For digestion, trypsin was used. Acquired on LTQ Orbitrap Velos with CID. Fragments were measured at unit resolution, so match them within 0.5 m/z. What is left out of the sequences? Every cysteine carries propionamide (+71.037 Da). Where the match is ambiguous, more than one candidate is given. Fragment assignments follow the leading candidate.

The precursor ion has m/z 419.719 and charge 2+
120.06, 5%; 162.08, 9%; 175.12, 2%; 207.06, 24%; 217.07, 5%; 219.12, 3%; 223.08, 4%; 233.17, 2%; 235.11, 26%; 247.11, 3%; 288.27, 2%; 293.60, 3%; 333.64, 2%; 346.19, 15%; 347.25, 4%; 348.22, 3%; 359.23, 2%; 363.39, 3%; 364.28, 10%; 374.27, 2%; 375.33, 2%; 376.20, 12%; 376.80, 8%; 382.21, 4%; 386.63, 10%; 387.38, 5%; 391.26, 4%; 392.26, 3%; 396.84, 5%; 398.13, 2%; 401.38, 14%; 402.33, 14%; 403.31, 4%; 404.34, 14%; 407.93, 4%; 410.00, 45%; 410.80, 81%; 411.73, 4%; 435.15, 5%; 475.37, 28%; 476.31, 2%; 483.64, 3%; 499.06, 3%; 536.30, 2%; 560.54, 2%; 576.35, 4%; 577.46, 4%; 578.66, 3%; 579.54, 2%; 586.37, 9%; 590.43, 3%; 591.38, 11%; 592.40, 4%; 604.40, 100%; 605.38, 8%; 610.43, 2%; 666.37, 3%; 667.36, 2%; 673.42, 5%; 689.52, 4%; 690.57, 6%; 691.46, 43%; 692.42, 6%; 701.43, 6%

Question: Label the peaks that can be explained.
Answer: 404.34 y4 | 475.37 y5 +A | 604.40 y6 +E | 691.46 y7 +S | 235.11 b2 +FS | 364.28 b3 +E | 692.42 b7 | 586.37 y6-H2O | 673.42 y7-H2O | 217.07 b2-H2O | 346.19 b3-H2O | 207.06 a2 | 410.80 precursor-H2O 2+ | 476.31 y5 M+1 | 605.38 y6 M+1

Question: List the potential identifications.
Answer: FSEAGSLK
Reliability: 99%

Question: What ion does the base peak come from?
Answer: m/z 604.40 is labelled y6, which refers to the last 6 residues (EAGSLK), charge 1+.

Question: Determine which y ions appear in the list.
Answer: y4, y5, y6 and y7.

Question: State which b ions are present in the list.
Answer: b2, b3 and b7.

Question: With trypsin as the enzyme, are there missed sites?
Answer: No, none.